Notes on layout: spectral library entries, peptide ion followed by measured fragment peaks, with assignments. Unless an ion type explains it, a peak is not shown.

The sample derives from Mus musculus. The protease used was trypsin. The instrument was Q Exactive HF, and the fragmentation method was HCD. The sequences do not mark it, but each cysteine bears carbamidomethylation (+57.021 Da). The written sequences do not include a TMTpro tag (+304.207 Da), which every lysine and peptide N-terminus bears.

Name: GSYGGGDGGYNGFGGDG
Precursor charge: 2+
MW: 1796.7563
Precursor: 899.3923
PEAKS
120.081 (rel. int. 77.2) [immonium F]
136.076 (rel. int. 100.0) [immonium Y]
144.077 (rel. int. 6.9) [int(NG-CO)]
172.072 (rel. int. 18.8) [int(NG)]
173.056 (rel. int. 27.1) [y2-H2O]
177.102 (rel. int. 24.0) [int(GF-CO)]
191.066 (rel. int. 31.5) [y2]
205.097 (rel. int. 24.3) [int(GF)]
230.077 (rel. int. 37.9) [y3-H2O]
262.119 (rel. int. 12.3) [int(GFG)]
278.113 (rel. int. 12.3) [int(YN)]
287.099 (rel. int. 22.0) [y4-H2O]
305.109 (rel. int. 10.4) [y4]
305.214 (rel. int. 25.8) [intact tag]
319.140 (rel. int. 18.3) [int(NGF)]
335.135 (rel. int. 12.8) [int(GYN)]
362.236 (rel. int. 30.0) [b1]
377.145 (rel. int. 12.6) [int(FGGD)]
392.158 (rel. int. 8.1) [int(GGYN)]
421.273 (rel. int. 9.9) [a2]
431.257 (rel. int. 9.8) [b2-H2O]
449.268 (rel. int. 33.3) [b2]
584.337 (rel. int. 18.9) [a3]
594.320 (rel. int. 9.0) [b3-H2O]
612.331 (rel. int. 33.8) [b3]
669.353 (rel. int. 36.8) [b4]
726.374 (rel. int. 25.1) [b5]
783.395 (rel. int. 19.9) [b6]
955.444 (rel. int. 19.0) [b8]
994.458 (rel. int. 15.3) [b9-H2O]
1012.466 (rel. int. 49.2) [b9]
//
P(correct): 0.90

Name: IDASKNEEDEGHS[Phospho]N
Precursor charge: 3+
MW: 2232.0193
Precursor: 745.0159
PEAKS
202.082 (rel. int. 22.2) [y2-H3PO4]
305.214 (rel. int. 82.1) [intact tag]
339.141 (rel. int. 88.3) [y3-H3PO4]
390.303 (rel. int. 34.9) [a1]
396.163 (rel. int. 32.9) [y4-H3PO4]
418.298 (rel. int. 59.1) [b1]
437.118 (rel. int. 18.0) [y3]
525.205 (rel. int. 19.7) [y5-H3PO4]
533.326 (rel. int. 100.0) [b2]
562.352 (rel. int. 34.8) [b5^2]
604.363 (rel. int. 26.3) [b3]
619.374 (rel. int. 21.1) [b6^2]
683.895 (rel. int. 16.6) [b7^2]
691.394 (rel. int. 17.4) [b4]
712.353 (rel. int. 15.8) [p-H3PO4^3]
748.417 (rel. int. 20.1) [b8^2]
805.930 (rel. int. 51.4) [b9^2]
870.452 (rel. int. 20.2) [b10^2]
898.963 (rel. int. 37.9) [b11^2]
//
P(correct): 0.99